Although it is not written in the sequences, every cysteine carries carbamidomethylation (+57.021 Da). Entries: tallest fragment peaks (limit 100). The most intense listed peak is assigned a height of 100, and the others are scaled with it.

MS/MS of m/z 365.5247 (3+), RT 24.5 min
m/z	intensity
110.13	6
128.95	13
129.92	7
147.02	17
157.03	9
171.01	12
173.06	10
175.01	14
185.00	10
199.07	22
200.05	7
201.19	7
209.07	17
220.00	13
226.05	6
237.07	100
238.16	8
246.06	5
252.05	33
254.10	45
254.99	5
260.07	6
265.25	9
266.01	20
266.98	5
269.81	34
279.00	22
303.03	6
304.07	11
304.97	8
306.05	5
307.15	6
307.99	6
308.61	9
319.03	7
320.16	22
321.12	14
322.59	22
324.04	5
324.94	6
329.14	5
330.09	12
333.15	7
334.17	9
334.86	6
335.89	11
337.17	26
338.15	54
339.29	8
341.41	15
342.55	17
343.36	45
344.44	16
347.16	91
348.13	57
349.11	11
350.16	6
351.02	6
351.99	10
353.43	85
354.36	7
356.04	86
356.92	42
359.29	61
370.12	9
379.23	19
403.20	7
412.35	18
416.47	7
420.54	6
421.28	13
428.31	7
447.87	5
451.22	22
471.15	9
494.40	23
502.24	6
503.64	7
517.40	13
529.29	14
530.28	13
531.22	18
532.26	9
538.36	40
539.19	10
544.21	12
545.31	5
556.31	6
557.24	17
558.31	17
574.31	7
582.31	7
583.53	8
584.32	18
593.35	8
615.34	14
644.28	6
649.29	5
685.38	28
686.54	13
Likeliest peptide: RPSSESLYR 99%
Modified residues: none
Elemental formula: C46H75N15O16
Mass error: +0.6 ppm
Share of listed intensity explained: 19%
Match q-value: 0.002
Source protein: DNA/RNA-binding domain of Phe-tRNA-synthetase-like protein (HNR31_001426, A0A7V9Z5X8)
Location: 79-87
Cleavage: one end was not made by the enzyme
Stretches of unproven order: R1-P2
Peaks accounted for:
* 175.01 = y1
* 254.10 = b2
* 269.81 = y4++
* 320.16 = y2-H2O
* 322.59 = b6++
* 334.17 = y5++
* 338.15 = y2
* 379.23 = b7++
* 421.28 = y7++
* 428.31 = b4
* 451.22 = y3
* 538.36 = y4
* 539.19 = y4 M+1
* 557.24 = b5
* 644.28 = b6

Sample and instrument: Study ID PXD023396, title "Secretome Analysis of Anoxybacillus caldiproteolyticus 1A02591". The sample derives from Thermaerobacillus caldiproteolyticus. The sample: strain: 1A02591; material: culture supernatant (secretome); medium: casein medium (0.3% casein, 0.2% yeast extract, artificial seawater, pH 7.5); time: 12 h growth at 55°C; extract: TCA/acetone precipitated proteins, trypsin digest; genome: JAEILW000000000. Protease used: trypsin. Which instrument and fragmentation? LTQ Orbitrap Elite and CID. Expect fragment mass errors of up to 0.5 m/z.